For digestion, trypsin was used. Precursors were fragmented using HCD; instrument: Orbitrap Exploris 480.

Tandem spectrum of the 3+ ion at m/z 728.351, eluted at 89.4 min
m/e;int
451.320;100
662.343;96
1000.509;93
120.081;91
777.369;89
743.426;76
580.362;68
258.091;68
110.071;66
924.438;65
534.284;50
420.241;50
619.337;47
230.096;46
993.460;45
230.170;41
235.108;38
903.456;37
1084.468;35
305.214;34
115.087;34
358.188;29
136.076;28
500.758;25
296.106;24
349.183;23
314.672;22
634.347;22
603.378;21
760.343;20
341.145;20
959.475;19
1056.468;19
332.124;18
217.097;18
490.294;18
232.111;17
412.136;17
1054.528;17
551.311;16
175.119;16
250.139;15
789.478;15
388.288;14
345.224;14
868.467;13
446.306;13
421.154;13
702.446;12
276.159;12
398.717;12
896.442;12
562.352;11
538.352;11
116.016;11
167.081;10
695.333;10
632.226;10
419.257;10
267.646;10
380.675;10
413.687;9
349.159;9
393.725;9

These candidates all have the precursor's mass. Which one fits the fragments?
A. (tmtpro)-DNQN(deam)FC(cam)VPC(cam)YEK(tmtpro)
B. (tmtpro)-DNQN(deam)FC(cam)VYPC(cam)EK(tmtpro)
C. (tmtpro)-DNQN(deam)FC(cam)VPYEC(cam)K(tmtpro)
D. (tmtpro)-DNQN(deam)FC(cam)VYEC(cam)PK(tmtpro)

Best fit: A
The b and y ion matches total 12 for A, 10 for B, 10 for C and 9 for D.

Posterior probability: 0.99
Peak identities:
120.081	immonium F
136.076	immonium Y
230.096	PC(cam)-CO internal
258.091	PC(cam) internal
305.214	intact tag
420.241	b1
421.154	PC(cam)Y internal
451.320	y1
500.758	y5++
534.284	b2
562.352	y2-H2O
580.362	y2
634.347	a3
662.343	b3
695.333	y8-NH3++
743.426	y3
760.343	b4-NH3
777.369	b4
896.442	a5
903.456	y4
924.438	b5
1000.509	y5
1056.468	a6
1084.468	b6